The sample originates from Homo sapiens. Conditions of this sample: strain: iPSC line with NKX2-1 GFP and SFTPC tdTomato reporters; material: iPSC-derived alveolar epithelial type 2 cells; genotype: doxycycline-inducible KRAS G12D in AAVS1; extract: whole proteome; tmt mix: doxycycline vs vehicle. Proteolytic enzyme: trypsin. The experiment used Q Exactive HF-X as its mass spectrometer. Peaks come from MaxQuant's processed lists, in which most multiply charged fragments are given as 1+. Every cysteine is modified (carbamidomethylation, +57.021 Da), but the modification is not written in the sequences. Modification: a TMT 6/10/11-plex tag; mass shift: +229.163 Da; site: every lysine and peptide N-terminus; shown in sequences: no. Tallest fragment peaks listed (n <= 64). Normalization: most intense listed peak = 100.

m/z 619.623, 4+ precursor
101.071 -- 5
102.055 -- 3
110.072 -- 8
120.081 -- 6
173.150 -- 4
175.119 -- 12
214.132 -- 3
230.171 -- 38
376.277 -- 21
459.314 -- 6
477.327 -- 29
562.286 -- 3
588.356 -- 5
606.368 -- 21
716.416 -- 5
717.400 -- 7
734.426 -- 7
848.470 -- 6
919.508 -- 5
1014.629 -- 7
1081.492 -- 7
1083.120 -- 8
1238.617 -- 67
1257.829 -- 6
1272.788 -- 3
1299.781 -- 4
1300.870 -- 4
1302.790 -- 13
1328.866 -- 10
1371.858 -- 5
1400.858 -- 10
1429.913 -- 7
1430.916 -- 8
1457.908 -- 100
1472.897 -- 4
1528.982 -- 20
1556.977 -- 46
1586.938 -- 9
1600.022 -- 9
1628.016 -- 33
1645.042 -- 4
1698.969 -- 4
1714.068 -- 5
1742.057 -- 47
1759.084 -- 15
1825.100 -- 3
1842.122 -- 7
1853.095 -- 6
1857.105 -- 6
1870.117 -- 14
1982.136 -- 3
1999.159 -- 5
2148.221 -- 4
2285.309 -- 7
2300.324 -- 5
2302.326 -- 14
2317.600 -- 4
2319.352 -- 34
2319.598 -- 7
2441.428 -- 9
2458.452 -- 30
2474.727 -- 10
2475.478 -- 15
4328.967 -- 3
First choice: GAKGKQAEVANQETK
Confidence in the match: 0.99
Calculated mass: 2474.4628 Da
Share of listed intensity explained: 60%
Bonds covered: 9 of 14
From protein: Non-histone chromosomal protein HMG-14 (HMGN1, P05114)
Organism: Homo sapiens
Identified fragments: [(101.07, "imm Q"), (102.06, "imm E"), (230.17, "intact tag"), (376.28, "y1"), (459.31, "y2-H2O"), (477.33, "y2"), (588.36, "y3-H2O"), (606.37, "y3"), (716.42, "y4-H2O"), (717.40, "y4-NH3"), (734.43, "y4"), (848.47, "y5"), (919.51, "y6"), (1257.83, "b6"), (1300.87, "a7"), (1328.87, "b7"), (1429.91, "a8"), (1430.92, "a8 13C"), (1457.91, "b8"), (1528.98, "a9"), (1556.98, "b9"), (1600.02, "a10"), (1628.02, "b10"), (1714.07, "a11"), (1742.06, "b11"), (1842.12, "a12"), (1853.10, "b12-NH3"), (1870.12, "b12"), (1982.14, "b13-NH3"), (1999.16, "b13"), (2475.48, "precursor")]